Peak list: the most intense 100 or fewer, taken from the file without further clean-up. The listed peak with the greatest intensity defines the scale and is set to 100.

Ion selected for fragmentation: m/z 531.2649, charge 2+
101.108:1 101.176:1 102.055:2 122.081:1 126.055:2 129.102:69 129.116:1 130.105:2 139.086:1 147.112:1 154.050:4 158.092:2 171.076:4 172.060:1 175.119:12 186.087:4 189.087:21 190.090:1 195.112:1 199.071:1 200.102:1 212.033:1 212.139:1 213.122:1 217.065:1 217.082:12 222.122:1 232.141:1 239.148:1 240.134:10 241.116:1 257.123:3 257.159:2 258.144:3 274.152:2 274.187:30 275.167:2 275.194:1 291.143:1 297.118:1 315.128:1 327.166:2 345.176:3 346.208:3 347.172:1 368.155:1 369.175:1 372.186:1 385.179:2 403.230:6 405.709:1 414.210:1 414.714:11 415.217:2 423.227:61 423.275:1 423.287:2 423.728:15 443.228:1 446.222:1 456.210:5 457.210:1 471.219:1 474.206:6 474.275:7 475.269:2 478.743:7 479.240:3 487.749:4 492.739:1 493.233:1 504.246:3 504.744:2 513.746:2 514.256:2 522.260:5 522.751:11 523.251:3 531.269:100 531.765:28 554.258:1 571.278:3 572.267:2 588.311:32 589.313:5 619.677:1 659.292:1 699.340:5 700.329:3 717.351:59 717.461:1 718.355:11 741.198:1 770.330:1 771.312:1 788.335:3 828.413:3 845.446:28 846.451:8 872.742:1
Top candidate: SEKENAEVR - 99%
Mods: none
Share of listed intensity explained: 59%
Bonds covered: 7 of 8
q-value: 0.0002
Residues the ladder does not order: N5-A6
Ion assignments:
423.227 → y7²⁺
717.351 → y6
588.311 → y5
274.187 → y2
845.446 → y7
189.087 → a2
423.728 → y7²⁺+i
175.119 → y1
217.082 → b2
414.714 → y7-NH3²⁺
522.751 → precursor-NH3²⁺
718.355 → y6+i
240.134 → internal EK-H2O
846.451 → y7+i
478.743 → y8-H2O²⁺
403.230 → y3
589.313 → y5+i
522.260 → precursor-H2O²⁺
456.210 → b4-H2O
699.340 → y6-H2O
487.749 → y8²⁺
186.087 → internal NA
828.413 → y7-NH3
258.144 → internal EK
571.278 → y5-NH3
788.335 → b7
345.176 → b3
523.251 → precursor-NH3²⁺+i
700.329 → y6-NH3
479.240 → y8-H2O²⁺+i
257.159 → y2-NH3
327.166 → b3-H2O
158.092 → y1-NH3
415.217 → y7-NH3²⁺+i
102.055 → imm E
770.330 → b7-H2O
659.292 → b6
190.090 → a2+i
315.128 → internal ENA
771.312 → b7-NH3
297.118 → internal ENA-H2O
199.071 → b2-H2O
457.210 → b4-H2O+i
443.228 → internal KENA
372.186 → internal KEN
101.108 → imm K

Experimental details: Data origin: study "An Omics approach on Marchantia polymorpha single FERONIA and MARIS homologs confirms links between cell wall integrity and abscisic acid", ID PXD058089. Source species: Marchantia polymorpha. The study compares Marchantia polymorpha knock-down mutants of the FERONIA homolog (Mpfer-1) and the MARIS homolog (Mpmri-1) with wild-type Tak-1 and Tak-2 by transcriptomics and proteomics. It asks how these cell wall integrity components regulate defense and abscisic acid responses. The sample: run type: fraction series; material: thallus with rhizoids; pooled conditions: Tak-1, Tak-2, Mpfer-1, Mpmri-1; extract: strong cation exchange fractionation; fraction: SCX fraction 6. For digestion, trypsin was used. Spectra were acquired by HCD fragmentation; the instrument was Q Exactive Plus.